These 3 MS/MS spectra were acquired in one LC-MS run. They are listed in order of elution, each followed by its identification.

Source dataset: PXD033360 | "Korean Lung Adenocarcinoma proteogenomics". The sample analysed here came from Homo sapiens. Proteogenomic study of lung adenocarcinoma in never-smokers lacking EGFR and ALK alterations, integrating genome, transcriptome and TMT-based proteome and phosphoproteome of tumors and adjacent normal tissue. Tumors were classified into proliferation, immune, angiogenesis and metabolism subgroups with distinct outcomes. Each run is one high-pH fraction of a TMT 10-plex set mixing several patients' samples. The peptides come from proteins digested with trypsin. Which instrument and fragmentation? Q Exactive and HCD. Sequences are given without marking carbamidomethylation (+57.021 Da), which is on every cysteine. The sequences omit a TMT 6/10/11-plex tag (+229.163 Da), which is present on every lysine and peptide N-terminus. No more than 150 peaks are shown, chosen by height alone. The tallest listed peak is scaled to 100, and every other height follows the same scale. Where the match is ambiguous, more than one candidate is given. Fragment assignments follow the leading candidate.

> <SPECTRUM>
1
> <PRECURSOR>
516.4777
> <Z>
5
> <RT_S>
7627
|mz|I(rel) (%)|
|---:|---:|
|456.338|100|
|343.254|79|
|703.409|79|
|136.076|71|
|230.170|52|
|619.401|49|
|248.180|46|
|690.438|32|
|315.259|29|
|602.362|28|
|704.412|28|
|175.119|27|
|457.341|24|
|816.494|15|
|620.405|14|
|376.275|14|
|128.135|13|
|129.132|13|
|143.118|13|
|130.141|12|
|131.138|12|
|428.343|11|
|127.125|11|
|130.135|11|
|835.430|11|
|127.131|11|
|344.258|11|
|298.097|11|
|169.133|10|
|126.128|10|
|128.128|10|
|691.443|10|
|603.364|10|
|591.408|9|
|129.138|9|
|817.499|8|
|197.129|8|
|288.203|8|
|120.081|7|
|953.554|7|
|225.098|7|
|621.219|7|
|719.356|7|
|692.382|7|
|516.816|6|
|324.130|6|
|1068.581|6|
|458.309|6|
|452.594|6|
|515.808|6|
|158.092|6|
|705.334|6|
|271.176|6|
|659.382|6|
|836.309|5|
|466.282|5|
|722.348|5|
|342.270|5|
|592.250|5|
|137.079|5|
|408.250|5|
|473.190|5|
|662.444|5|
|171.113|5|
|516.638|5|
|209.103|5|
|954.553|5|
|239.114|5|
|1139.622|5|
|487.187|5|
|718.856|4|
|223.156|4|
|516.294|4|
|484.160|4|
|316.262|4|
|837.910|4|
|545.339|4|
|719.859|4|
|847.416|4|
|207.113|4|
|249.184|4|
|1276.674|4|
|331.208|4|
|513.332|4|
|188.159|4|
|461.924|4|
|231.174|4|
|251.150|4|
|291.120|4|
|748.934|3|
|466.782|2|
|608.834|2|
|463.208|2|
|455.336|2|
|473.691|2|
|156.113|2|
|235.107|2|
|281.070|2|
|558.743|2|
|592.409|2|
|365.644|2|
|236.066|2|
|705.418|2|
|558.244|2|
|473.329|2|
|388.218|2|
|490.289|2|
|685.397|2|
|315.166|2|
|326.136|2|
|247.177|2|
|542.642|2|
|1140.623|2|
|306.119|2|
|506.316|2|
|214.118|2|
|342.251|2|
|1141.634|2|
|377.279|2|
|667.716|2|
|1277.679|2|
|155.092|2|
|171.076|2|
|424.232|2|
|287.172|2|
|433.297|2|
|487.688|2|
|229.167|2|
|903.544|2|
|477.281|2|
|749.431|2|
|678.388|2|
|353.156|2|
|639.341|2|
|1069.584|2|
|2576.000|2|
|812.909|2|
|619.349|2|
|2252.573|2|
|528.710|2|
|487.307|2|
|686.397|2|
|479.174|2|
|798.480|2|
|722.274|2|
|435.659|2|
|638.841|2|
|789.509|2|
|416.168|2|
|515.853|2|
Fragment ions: y1 +R (175.119), y2 +L (288.203), y4 +GL (458.309), y5 +S (545.339), y6 +G (602.362), y7 +T (703.409), y8 +I (816.494), y9 +H (953.554), y9++ (477.281), y10 +D (1068.581), y11 +A (1139.622), y12 +H (1276.674), y12++ (638.841), y13++ +C (718.856), y15++ +TH (837.910), b1 +L (343.254), b2 +L (456.338), b3 +Y (619.401), b4 +A (690.438), b5 +V (789.509), b6 +N (903.544), b12++ (812.909), y1-NH3 (158.092), y2-NH3 (271.176), y7-H2O (685.397), y8-H2O (798.480), a1 (315.259), a2 (428.343), a3 (591.408), a4 (662.444), int AV-CO (143.118), int AV (171.113), int YA-CO (207.113), int HA (209.103), int VN (214.118), int HI-CO (223.156), int YA (235.107), int TH (239.114), int HI (251.150), int HC (298.097), int VNT (315.166), int HAD (324.130), int NTH (353.156), int CHAD (484.160), Imm-Y (136.076), cleaved tag (230.170), reporter ion (126.128), reporter ion (127.125), reporter ion (127.131), reporter ion (128.128), reporter ion (128.135), reporter ion (129.132), reporter ion (129.138), reporter ion (130.135), reporter ion (130.141), reporter ion (131.138), Imm-Y 13C (137.079), cleaved tag 13C (231.174), a1 13C (316.262), b1 13C (344.258), b2 13C (457.341), a3 13C (592.409), y6 13C (603.364), b3 13C (620.405), y12++ 13C (639.341), y7-H2O 13C (686.397), b4 13C (691.443), y7 13C (704.412), y7 13C2 (705.418), y13++ 13C (719.356), y13++ 13C2 (719.859), y8 13C (817.499), y9 13C (954.553), y10 13C (1069.584), y11 13C (1140.623), y11 13C2 (1141.634), y12 13C (1277.679)
Possible peptides:
1) LLYAVNTHCHADHITGSGLLR selected as M+1 - secure
PTMs: only the fixed ones
Theoretical neutral mass: 2576.3485 Da
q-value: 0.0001
From protein: Persulfide dioxygenase ETHE1, mitochondrial (ETHE1, O95571)
Position in protein: 72-92

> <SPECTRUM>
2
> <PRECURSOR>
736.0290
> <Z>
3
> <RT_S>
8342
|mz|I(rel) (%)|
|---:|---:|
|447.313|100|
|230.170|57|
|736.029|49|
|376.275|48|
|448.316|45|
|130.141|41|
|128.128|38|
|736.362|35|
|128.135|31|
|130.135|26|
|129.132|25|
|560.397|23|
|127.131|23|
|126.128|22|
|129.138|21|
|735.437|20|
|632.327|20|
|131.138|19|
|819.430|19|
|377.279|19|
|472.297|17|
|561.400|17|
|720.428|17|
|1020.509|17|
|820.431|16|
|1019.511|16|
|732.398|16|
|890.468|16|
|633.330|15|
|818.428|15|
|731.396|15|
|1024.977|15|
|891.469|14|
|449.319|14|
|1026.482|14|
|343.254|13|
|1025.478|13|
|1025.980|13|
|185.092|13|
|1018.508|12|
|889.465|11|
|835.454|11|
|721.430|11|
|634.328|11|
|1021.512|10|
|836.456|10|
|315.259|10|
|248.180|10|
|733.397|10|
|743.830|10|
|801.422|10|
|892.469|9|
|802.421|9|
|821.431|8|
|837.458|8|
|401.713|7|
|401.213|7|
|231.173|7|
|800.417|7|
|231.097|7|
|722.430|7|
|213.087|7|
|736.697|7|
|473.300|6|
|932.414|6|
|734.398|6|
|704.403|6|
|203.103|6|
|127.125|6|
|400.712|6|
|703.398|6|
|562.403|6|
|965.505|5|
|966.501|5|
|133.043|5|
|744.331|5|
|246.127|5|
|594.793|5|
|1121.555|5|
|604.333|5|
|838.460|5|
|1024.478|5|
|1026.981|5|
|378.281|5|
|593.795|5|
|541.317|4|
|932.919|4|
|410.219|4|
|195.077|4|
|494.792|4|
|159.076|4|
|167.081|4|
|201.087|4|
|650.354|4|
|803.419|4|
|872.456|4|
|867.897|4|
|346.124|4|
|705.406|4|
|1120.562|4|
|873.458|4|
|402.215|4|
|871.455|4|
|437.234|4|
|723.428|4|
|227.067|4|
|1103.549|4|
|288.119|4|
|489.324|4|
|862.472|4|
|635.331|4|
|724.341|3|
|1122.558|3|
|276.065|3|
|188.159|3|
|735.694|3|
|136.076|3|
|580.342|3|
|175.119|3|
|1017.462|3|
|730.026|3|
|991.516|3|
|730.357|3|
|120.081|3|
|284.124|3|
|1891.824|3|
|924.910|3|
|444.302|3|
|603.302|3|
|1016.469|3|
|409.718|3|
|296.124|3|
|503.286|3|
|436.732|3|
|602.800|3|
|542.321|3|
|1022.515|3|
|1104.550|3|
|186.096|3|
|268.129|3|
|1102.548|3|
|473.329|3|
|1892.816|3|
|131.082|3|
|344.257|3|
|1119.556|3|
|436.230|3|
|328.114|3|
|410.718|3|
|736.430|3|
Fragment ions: y1 +K (376.275), y2 +A (447.313), y3 +I (560.397), y4 +C (720.428), y5 +D (835.454), y8++ +TTE[Cation:Na] (594.793), y13++ (867.897), y14++ +E (932.414), b1 +I (343.254), b2 +E (472.297), b3 +C (632.327), b4 +V (731.396), b5 +S (818.428), b6 +A (889.465), b7 +E (1018.508), b8 +T (1119.556), y4-NH3 (703.398), y5-NH3++ (409.718), b5-H2O (800.417), b6-H2O (871.455), a1 (315.259), a2 (444.302), a3 (604.333), p-H2O+++ (730.026), p+++ (736.029), int SA-CO (131.082), int SA (159.076), int TT-H2O (185.092), int AE (201.087), int TT (203.103), int ET-H2O (213.087), int ET (231.097), int DC (276.065), int SAE (288.119), Imm-C(cam) (133.043), cleaved tag (230.170), reporter ion (126.128), reporter ion (127.125), reporter ion (127.131), reporter ion (128.128), reporter ion (128.135), reporter ion (129.132), reporter ion (129.138), reporter ion (130.135), reporter ion (130.141), reporter ion (131.138), int TT-H2O 13C (186.096), cleaved tag 13C (231.173), b1 13C (344.257), y1 13C (377.279), y1 13C2 (378.281), y2 13C (448.316), y2 13C2 (449.319), b2 13C (473.300), y3 13C (561.400), y3 13C2 (562.403), b3 13C (633.330), b3 13C2 (634.328), b3 13C3 (635.331), y4 13C (721.430), y4 13C2 (722.430), y4 13C3 (723.428), p-H2O+++ 13C (730.357), p+++ 13C (736.362), p+++ 13C2 (736.697), y5 13C (836.456), y5 13C2 (837.458), y5 13C3 (838.460), b6-H2O 13C (872.456), b6-H2O 13C2 (873.458), y14++ 13C (932.919)
Possible peptides:
1) IECVSAETTEDCIAK with a sodium ion in place of a proton (+21.982 Da) (unlocalised) - probable
From protein: Serotransferrin (TF, P02787)
Position in protein: 385-399

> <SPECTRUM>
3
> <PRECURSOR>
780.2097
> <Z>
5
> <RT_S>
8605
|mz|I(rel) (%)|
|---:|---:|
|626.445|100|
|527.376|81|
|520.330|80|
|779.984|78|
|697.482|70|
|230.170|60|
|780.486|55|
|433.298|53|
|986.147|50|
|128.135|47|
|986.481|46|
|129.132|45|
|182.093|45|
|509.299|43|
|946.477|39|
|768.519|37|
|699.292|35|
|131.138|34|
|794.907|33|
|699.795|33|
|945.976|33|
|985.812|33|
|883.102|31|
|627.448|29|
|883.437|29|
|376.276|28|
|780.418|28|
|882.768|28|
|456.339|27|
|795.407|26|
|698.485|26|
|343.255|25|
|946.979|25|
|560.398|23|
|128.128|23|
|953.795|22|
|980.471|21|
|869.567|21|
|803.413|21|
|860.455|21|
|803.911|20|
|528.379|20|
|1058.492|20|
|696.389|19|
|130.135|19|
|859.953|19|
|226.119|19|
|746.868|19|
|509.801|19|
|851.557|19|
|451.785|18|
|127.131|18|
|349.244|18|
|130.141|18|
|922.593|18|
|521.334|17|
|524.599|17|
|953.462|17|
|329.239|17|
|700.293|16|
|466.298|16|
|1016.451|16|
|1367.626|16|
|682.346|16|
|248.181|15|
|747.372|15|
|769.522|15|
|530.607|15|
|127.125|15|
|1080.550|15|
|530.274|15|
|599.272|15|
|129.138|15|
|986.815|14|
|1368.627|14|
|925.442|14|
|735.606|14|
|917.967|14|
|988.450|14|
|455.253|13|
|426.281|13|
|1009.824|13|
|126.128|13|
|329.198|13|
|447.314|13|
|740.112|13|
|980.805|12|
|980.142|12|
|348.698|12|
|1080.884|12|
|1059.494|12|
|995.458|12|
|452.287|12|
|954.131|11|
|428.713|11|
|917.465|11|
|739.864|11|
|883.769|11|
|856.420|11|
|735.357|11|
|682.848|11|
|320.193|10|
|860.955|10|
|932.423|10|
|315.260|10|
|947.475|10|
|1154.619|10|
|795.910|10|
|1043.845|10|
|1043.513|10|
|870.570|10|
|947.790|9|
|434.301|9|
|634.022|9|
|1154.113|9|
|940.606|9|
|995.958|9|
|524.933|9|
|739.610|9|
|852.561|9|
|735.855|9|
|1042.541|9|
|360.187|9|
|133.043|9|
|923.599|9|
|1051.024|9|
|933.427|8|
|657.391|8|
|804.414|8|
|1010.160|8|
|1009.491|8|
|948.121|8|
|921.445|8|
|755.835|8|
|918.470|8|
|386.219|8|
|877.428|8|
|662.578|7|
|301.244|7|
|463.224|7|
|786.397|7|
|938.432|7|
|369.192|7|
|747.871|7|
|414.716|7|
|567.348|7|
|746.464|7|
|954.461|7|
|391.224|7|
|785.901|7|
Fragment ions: y1 +K (376.276), y2 +G (433.298), y3 +S (520.330), y4 +H (657.391), y4++ (329.198), y5++ +N (386.219), y12++ (794.907), y12+++ (530.274), y21+++ (882.768), y23+++ +PD (953.462), y24+++ +P (985.812), y25+++ +A (1009.491), b1 +L (343.255), b2 +L (456.339), b3 +A (527.376), b4 +V (626.445), b5 +A (697.482), b6 +A (768.519), b7 +T (869.567), b8 +A (940.606), b20++ (1154.113), y4-H2O++ (320.193), y12-H2O++ (785.901), y12-NH3++ (786.397), b7-H2O (851.557), b8-H2O (922.593), a1 (315.260), cleaved tag (230.170), reporter ion (126.128), reporter ion (127.125), reporter ion (127.131), reporter ion (128.128), reporter ion (128.135), reporter ion (129.132), reporter ion (129.138), reporter ion (130.135), reporter ion (130.141), reporter ion (131.138), y2 13C (434.301), y3 13C (521.334), b3 13C (528.379), y12+++ 13C (530.607), b4 13C (627.448), b5 13C (698.485), b6 13C (769.522), y12++ 13C (795.407), y12++ 13C2 (795.910), b7-H2O 13C (852.561), b7 13C (870.570), y21+++ 13C (883.102), y21+++ 13C2 (883.437), y21+++ 13C3 (883.769), b8-H2O 13C (923.599), y23+++ 13C (953.795), y23+++ 13C2 (954.131), y23+++ 13C3 (954.461), y24+++ 13C (986.147), y24+++ 13C2 (986.481), y24+++ 13C3 (986.815), y25+++ 13C (1009.824), y25+++ 13C2 (1010.160), b20++ 13C (1154.619)
Possible peptides:
1) LLAVAATAPPDAPNREEVFDERAANFENHSGK selected as M+2 - secure
PTMs: only the fixed ones
Theoretical neutral mass: 3894.0066 Da
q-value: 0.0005
From protein: Vinculin (VCL, P18206)
Position in protein: 608-639